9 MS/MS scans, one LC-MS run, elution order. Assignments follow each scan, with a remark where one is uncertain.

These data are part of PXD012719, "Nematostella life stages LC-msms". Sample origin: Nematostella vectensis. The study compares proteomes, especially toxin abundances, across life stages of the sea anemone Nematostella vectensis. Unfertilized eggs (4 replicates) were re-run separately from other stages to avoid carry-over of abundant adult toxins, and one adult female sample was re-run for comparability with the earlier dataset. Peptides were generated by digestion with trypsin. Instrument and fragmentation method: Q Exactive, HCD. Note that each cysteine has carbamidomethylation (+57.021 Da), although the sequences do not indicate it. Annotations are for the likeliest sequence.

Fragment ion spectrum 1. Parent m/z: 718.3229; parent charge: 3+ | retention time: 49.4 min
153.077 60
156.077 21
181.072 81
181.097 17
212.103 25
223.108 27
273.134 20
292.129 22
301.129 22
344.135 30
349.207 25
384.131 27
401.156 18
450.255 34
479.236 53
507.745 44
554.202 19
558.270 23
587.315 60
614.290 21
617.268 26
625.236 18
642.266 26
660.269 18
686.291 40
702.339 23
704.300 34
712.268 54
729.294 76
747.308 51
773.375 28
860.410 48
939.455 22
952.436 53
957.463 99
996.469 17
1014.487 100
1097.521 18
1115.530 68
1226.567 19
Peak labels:
153.077,a1
181.072,b1
292.129,int YQ
344.135,b2
349.207,y3
401.156,b3
450.255,y4
479.236,y9^2+
507.745,y10^2+
558.270,y11^2+
587.315,y5
642.266,b6-18
660.269,b6
702.339,y6
729.294,b7-18
747.308,b7
773.375,y7
860.410,y8
939.455,y9-18
957.463,y9
996.469,y10-18
1014.487,y10
1097.521,y11-18
1115.530,y11
1226.567,y12-17
Matches:
#1 [Carbamyl]-HYGSTASYQTGPSADHTTTK (90%)

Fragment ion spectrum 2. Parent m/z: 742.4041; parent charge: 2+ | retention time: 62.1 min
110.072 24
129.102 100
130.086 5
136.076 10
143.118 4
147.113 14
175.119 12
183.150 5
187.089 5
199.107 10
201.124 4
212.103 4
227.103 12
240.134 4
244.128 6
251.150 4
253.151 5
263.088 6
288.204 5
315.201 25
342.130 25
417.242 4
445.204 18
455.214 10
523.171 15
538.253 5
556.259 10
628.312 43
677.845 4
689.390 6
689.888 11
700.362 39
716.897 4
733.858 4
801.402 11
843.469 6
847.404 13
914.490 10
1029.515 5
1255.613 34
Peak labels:
175.119,y1
288.204,y2
342.130,int PED
417.242,y3
455.214,int PEDL
556.259,int PEDLT
628.312,y11^2+
677.845,y12^2+
700.362,y6
801.402,y7
914.490,y8
1029.515,y9
1255.613,y11
Matches:
#1 KVPEDLTPADEIR picked at isotope +1 (90%)

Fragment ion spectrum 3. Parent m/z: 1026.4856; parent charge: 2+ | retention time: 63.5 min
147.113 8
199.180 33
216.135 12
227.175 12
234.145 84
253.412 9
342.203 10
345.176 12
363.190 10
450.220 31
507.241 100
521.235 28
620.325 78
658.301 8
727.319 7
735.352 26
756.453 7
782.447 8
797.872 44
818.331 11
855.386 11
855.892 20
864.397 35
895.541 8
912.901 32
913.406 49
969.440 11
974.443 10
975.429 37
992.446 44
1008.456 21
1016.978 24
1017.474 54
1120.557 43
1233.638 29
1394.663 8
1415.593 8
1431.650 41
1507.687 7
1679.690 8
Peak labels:
147.113,y1
199.180,a2
216.135,y2-18
227.175,b2
234.145,y2
342.203,b3
345.176,y3-18
363.190,y3
450.220,y4
507.241,y5
620.325,y6
658.301,b6
735.352,y7
797.872,y14^2+
818.331,b7
855.386,y15^2+
855.892,y15^2+ isotope
864.397,y8
912.901,y16^2+
913.406,b8-18
969.440,y17^2+
974.443,y9-18
975.429,y9-17
992.446,y9
1016.978,prec-18^2+
1017.474,prec-17^2+
1120.557,y10
1233.638,y11
1431.650,b12
1507.687,y13
Matches:
#1 LLDDSNCLKQEDIGSESK picked at isotope +1 (99%)

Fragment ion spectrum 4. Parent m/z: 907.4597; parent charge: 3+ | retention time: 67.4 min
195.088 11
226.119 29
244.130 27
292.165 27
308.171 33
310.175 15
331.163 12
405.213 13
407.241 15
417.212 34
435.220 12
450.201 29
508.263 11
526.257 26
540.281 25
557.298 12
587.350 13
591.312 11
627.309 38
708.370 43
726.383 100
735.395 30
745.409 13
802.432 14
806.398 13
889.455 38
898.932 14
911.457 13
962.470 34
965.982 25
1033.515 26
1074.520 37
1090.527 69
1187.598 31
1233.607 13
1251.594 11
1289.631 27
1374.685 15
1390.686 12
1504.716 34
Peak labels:
195.088,b2
308.171,b3
407.241,b4
508.263,y11-18^2+
587.350,y6
745.409,y8
802.432,y9
962.470,y10
1033.515,b10
1090.527,y12
1289.631,y15
1390.686,y16
Matches:
#1 GHIVPGQN[Deamidated]QTVVVTGAAGACGSAAGQIAK (30%)
#2 GHIVPGQNQ[Deamidated]TVVVTGAAGACGSAAGQIAK (25%)
#3 GHIVPGQ[Deamidated]NQTVVVTGAAGACGSAAGQIAK (20%)
#4 GHIVPGQNQTVVVTGAAGACGSAAGQIAK picked at isotope +1 (10%)
#5 another sequence or form (15%)

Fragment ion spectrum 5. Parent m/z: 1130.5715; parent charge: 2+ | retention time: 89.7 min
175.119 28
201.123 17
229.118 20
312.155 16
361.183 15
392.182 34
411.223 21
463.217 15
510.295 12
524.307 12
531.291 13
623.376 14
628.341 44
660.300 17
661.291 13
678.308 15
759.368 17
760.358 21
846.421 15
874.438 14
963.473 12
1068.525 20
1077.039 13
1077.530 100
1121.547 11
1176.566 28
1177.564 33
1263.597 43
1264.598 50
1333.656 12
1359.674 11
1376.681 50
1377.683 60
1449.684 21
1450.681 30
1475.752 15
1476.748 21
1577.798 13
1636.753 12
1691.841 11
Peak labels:
524.307,b5
623.376,b6
1449.684,y12
1450.681,y12 isotope
Matches:
#1 IPDVVVWPHCHDEVESIVK picked at isotope +2 (60%)
#2 KKTEEETVPETVQTETPSAR (10%)
#3 another sequence or form (30%)
Another sequence also explains some of the peaks.

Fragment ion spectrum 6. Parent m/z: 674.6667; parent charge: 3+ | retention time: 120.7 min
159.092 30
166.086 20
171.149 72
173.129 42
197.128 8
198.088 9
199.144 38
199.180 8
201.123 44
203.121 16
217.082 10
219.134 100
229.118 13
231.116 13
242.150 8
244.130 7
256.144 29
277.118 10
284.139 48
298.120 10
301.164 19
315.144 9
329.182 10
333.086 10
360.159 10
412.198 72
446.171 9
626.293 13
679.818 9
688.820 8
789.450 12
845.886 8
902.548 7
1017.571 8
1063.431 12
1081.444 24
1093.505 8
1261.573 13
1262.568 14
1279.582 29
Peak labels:
159.092,immonium W
171.149,a2
199.144,b2
201.123,y2-18
219.134,y2
242.150,int QI
256.144,int WP-28
284.139,int WP
315.144,int WQ
329.182,int QIS
412.198,int PWQ
679.818,b13-18^2+
688.820,b13^2+
845.886,b15^2+
1093.505,b11
1261.573,b12-18
1262.568,b12-18 isotope
1279.582,b12
Matches:
#1 VVNGDNAAQHSWPWQISL (90%)

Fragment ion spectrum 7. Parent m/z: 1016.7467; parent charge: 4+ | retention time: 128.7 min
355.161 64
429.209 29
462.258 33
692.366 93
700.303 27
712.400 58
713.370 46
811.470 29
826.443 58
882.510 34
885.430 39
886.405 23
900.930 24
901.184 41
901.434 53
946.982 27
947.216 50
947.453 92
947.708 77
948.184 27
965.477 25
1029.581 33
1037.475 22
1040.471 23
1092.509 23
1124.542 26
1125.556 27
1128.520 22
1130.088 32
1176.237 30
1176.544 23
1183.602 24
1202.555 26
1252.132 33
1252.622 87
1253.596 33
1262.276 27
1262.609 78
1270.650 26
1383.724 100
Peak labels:
355.161,int PEQ
462.258,y4
692.366,y12^2+
712.400,y6
811.470,y7
882.510,y8
1029.581,y9
1125.556,y29^3+
1262.276,y33^3+
1262.609,y33^3+ isotope
1383.724,y12
Matches:
#1 YLPSPEQMEQLSNMKDQISELSEPEQFAVHISDIK picked at isotope +3 (55%)
#2 another sequence or form (45%)

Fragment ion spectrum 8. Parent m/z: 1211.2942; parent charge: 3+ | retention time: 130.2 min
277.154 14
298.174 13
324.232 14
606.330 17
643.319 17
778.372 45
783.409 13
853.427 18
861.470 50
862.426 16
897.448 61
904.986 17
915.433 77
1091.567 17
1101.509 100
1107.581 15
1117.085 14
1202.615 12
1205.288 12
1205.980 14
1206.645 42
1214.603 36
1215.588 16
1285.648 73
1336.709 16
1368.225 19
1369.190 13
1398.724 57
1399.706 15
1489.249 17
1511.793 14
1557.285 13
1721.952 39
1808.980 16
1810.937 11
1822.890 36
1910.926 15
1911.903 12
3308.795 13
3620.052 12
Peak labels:
277.154,b2
298.174,int SPL
606.330,y5
643.319,y11^2+
778.372,y7
783.409,b7
853.427,b16-18^2+
861.470,y15^2+
862.426,b16^2+
897.448,b8
904.986,y16^2+
915.433,y8
1101.509,y9
1107.581,b10
1117.085,b21^2+
1205.288,prec-17^3+
1206.645,b11
1214.603,y10
1285.648,y11
1398.724,y12
1511.793,y13
1557.285,y29^2+
1721.952,y15
1808.980,y16
1822.890,b17
Matches:
#1 YLLQHGANPLVEDDTGVSPLLIAIWHGDVTCVK picked at isotope +1 (99%)

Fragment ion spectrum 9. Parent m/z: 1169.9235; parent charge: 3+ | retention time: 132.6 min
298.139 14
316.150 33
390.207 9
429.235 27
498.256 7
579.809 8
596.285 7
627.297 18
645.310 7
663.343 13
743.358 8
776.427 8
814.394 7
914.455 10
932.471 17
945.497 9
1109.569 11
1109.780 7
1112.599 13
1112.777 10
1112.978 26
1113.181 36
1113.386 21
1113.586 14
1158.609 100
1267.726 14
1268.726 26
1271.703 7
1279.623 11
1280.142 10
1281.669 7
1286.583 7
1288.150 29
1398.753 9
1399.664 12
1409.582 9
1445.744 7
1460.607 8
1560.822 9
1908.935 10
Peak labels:
298.139,int DIS-18
316.150,int DIS
390.207,y3
579.809,y11^2+
596.285,int PPQCI
663.343,y6
743.358,int PPQCIF
776.427,y7
914.455,b9-18
932.471,b9
1158.609,y11
1271.703,y12
1279.623,y24-17^2+
1288.150,y24^2+
1445.744,y14
Matches:
#1 LFTALDEAAPPQCIFATNTSSIPVADISSVTNR picked at isotope +1 (60%)
#2 another sequence or form (40%)